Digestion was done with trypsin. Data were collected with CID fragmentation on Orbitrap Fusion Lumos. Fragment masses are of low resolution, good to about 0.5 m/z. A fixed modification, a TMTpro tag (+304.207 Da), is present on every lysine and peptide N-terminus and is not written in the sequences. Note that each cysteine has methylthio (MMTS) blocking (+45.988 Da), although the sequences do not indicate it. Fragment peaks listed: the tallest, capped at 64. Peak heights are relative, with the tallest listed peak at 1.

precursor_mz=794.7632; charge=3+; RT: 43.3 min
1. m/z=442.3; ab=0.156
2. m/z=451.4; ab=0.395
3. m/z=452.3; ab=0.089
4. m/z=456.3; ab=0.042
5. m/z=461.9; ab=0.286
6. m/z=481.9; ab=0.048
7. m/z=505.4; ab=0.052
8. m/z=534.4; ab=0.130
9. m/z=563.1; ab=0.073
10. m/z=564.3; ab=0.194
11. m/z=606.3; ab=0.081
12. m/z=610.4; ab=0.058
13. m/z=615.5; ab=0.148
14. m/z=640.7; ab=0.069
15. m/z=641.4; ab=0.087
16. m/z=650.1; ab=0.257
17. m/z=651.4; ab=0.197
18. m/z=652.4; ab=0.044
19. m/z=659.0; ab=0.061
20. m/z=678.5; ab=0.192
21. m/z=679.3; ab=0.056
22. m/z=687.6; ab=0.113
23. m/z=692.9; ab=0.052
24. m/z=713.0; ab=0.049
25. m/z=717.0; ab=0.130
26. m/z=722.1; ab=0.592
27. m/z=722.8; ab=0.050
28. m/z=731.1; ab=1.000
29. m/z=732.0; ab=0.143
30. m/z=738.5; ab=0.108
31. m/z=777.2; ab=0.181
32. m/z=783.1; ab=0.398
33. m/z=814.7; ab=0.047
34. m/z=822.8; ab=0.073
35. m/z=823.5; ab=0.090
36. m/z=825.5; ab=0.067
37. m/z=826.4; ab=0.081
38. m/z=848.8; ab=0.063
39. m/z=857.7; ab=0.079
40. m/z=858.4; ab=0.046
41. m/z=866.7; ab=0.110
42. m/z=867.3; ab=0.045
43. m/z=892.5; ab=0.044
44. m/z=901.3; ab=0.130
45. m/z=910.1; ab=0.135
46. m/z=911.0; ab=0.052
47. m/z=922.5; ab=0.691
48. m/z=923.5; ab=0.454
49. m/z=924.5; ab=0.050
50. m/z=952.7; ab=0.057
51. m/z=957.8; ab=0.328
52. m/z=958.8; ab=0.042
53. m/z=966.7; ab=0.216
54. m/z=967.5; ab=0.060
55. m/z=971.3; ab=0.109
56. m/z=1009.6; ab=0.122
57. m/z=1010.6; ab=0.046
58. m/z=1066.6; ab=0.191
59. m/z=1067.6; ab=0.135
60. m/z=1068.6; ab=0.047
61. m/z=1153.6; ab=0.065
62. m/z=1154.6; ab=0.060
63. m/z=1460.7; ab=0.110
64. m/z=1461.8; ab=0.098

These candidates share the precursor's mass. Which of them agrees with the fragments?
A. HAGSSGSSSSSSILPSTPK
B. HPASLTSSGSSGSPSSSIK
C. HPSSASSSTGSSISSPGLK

Best fit: B

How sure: 99%
Assignments: {"451.4": "y1 +K", "564.3": "y2 +I", "738.5": "y4 +SS", "825.5": "y5 +S", "922.5": "y6 +P", "461.9": "y6++", "1009.6": "y7 +S", "505.4": "y7++", "1066.6": "y8 +G", "1153.6": "y9 +S", "692.9": "y12++ +SGS", "971.3": "y18++", "442.3": "b1 +H", "610.4": "b3 +PA", "456.3": "b6++ +SLT", "615.5": "b10++", "659.0": "b11++ +S", "687.6": "b12++ +G", "1460.7": "b13 +S", "731.1": "b13++", "866.7": "b16++ +PSS", "910.1": "b17++ +S", "966.7": "b18++ +I", "606.3": "b10-H2O++", "678.5": "b12-H2O++", "722.1": "b13-H2O++", "957.8": "b18-H2O++", "452.3": "y1 isotope", "923.5": "y6 isotope", "1010.6": "y7 isotope", "1154.6": "y9 isotope", "1461.8": "b13 isotope"}